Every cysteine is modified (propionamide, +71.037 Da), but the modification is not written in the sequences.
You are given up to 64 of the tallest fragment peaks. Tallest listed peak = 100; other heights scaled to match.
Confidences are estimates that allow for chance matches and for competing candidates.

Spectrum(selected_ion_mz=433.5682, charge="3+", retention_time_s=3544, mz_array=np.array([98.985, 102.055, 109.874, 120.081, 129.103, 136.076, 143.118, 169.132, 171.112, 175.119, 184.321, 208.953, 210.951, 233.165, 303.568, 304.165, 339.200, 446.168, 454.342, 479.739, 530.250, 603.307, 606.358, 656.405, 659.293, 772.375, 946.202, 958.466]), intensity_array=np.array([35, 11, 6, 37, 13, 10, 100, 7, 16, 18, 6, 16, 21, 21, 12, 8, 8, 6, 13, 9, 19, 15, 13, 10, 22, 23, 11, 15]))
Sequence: GIGISVLEMSHR (99%)
Modified residues: none
Molecular formula: C55H95N17O17S
Calculated monoisotopic mass: 1297.6813 Da
Precursor mass error: +1.2 ppm
Explained intensity: 46%
Bond coverage: 6 of 11
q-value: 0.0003
Protein: Phosphoserine aminotransferase (PSAT1, A0A3S5ZPF7)
Location: 102-113
Protein's organism: Bos taurus
Observed mass: 1297.683 Da
Order not shown by the fragments: G1-I2, G3-I4, S5-V6, M9-H11
Fragment assignments: {"y1": 175.119, "y4": 530.250, "y5": 659.293, "y6": 772.375, "y8": 958.466, "y8^2": 479.739, "b2": 171.112, "a2": 143.118, "imm(E)": 102.055}

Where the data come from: organism=Bos taurus. Sample conditions: strain: German Holstein; material: kidney cortex and medulla; medium: total mixed ration, 15% crude protein. The digestion used trypsin. Which instrument? Q Exactive HF.